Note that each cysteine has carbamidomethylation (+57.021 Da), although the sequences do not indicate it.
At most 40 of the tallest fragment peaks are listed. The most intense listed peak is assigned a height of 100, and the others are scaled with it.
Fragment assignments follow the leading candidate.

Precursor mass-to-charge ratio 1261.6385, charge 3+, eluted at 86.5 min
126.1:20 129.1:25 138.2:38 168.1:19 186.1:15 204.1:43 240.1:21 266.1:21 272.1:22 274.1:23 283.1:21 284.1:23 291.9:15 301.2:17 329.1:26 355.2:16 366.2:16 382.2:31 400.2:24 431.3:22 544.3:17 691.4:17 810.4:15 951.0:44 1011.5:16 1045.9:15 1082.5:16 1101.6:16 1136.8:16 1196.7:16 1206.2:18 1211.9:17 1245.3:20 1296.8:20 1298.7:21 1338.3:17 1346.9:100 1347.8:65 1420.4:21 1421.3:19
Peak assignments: 272.1 y2, 291.9 y4^2+, 810.4 y6, 1196.7 y9, 1298.7 y23^2+, 1346.9 y24^2+, 1420.4 y25^2+, 329.1 b4, 400.2 b5, 1338.3 y24-H2O^2+, 240.1 b3-H2O, 382.2 b5-H2O, 301.2 a4
Peptide: GTVAAPSVFIFPPSDEQ[Deamidated]LKSGTASVVCLLNNFYPR - 50%; GTVAAPSVFIFPPSDEQLKSGTASVVCLLNNFYPR selected as M+1 - 5%
The 1 Da shift has two readings: isotope or deamidation.

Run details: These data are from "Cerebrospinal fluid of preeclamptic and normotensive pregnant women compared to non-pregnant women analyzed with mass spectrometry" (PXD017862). Origin (species): Homo sapiens. CSF (1 mL) taken before anesthetic administration, centrifuged within one hour, stored at -80 °C; label-free LC-MS/MS on an Orbitrap Fusion Lumos. Conditions of this sample: material: cerebrospinal fluid; clinical group: non-pregnant. The digest was prepared with trypsin. Recorded with HCD fragmentation (instrument: Orbitrap Fusion Lumos). Fragments were measured at unit resolution, so match them within 0.5 m/z.